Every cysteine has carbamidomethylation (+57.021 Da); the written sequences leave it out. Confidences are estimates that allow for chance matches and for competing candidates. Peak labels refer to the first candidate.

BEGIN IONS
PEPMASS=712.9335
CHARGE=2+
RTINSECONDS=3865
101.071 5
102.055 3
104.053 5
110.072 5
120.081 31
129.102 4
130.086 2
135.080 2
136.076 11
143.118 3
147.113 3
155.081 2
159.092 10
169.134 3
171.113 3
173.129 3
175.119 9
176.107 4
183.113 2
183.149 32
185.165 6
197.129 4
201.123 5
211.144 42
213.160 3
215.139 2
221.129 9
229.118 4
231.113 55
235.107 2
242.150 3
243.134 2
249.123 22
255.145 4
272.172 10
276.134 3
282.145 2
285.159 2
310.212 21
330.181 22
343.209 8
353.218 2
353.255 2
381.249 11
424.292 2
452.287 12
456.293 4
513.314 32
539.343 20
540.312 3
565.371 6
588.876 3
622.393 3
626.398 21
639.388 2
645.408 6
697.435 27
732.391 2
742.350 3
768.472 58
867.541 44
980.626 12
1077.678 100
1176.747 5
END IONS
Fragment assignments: y1 175.119, y2 272.172, y3 343.209, y4 456.293, y5 513.314, y6 626.398, y7 697.435, y8 768.472, y9 867.541, y10 980.626, y11 1077.678, y11 2+ 539.343, y12 1176.747, y12 2+ 588.876, b2 249.123, y2-NH3 255.145, b2-H2O 231.113, b3-H2O 330.181, a2 221.129, int. VA-CO 143.118, int. VP-CO 169.134, int. VA 171.113, int. TV-CO 173.129, int. TV-H2O 183.113, int. PL-CO 183.149, int. LV-CO 185.165, int. VP 197.129, int. TV 201.123, int. PL 211.144, int. LV 213.160, int. VAA 242.150, int. VPL 310.212, int. PLVA 381.249, int. PLVAA 452.287, int. PLVAAI 565.371, immonium F 120.081
Best candidate: FTVPLVAAIGLAPR (confident, 99%)
Share of listed intensity explained: 87% | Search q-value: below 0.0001 | Neutral mass: 1423.852 Da | Order taken from the database: F1-T2

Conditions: Sample origin: Cupriavidus necator H16. Recorded for this sample: strain: H16 (DSM 428); genome: GCA_000009285.2; material: whole cells; setting: chemostat steady state; medium: minimal medium, ammonium limitation (fructose carbon source); dilution rate: 0.20 per hour. Digestion of the proteins employed trypsin. The fragmentation method was HCD, and the measurements were made on Q Exactive HF.